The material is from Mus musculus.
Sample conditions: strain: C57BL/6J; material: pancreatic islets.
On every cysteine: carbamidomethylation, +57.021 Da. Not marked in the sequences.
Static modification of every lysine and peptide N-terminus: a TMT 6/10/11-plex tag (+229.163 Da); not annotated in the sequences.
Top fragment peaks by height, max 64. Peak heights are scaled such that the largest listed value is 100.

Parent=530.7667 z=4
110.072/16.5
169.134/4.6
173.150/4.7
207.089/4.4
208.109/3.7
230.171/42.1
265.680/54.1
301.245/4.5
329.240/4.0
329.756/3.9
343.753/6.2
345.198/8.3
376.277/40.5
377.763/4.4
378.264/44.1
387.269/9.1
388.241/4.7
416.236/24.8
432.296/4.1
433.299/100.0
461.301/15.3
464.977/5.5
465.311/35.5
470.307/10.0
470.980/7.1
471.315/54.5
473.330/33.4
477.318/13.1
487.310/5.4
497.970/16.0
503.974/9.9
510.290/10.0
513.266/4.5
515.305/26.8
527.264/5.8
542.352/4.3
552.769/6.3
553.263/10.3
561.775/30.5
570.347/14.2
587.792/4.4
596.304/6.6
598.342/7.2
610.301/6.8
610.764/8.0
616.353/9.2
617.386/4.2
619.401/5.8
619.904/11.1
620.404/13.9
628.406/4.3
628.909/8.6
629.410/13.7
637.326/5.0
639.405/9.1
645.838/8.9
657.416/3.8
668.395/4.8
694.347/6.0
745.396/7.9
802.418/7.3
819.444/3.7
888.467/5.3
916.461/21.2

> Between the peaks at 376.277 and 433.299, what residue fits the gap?
Delta = 57.022; match: glycine (G) (residue mass 57.021).

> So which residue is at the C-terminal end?
Lysine, written K.

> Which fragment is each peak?
376.277 y1
433.299 y2
265.680 y3++
617.386 y4
345.198 b1
416.236 b2
515.305 b3
616.353 b4
745.396 b5
802.418 b6
916.461 b7
527.264 b8++
610.764 b9++
598.342 b4-H2O
561.775 b9-H3PO4++
610.301 b10-H3PO4++
388.241 a2
487.310 a3
888.467 a7
110.072 imm. H
230.171 cleaved tag

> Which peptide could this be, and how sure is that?
DAVTEGNHS(+79.97)PVSSPGK
P(correct): 98%
Other possibilities: n/a

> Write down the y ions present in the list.
y1, y2, y3 and y4.

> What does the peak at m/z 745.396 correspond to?
m/z 745.396 is assigned as b5, that is, the first 5 residues (DAVTE), charge 1+.

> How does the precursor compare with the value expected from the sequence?
Referenced to the computed m/z of 530.7661, the error is +1.1 ppm.

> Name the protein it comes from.
A-kinase anchor protein SPHKAP (Sphkap, Q6NSW3), residues 1361 to 1376.